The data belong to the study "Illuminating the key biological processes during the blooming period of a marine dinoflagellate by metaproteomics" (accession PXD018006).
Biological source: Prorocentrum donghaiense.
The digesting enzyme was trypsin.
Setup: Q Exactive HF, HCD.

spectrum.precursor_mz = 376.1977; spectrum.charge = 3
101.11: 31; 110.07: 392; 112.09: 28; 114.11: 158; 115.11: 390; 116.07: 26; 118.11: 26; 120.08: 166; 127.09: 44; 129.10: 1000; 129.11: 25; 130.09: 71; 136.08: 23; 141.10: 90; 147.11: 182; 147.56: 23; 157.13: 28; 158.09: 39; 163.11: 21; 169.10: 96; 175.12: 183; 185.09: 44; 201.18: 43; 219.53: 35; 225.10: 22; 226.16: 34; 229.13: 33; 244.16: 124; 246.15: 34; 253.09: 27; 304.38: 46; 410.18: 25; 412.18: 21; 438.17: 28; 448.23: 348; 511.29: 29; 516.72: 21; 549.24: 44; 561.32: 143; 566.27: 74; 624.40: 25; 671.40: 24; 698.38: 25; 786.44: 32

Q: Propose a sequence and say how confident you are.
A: KANDHLAMAR (99%)

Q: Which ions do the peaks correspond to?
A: {"110.07": "imm(H)", "448.23": "y4", "175.12": "y1", "561.32": "y5", "566.27": "b5", "549.24": "b5-NH3", "158.09": "y1-NH3", "246.15": "y2", "229.13": "y2-NH3", "101.11": "a1", "438.17": "internal ANDH", "112.09": "imm(R-NH3)", "698.38": "y6", "412.18": "b4-NH3"}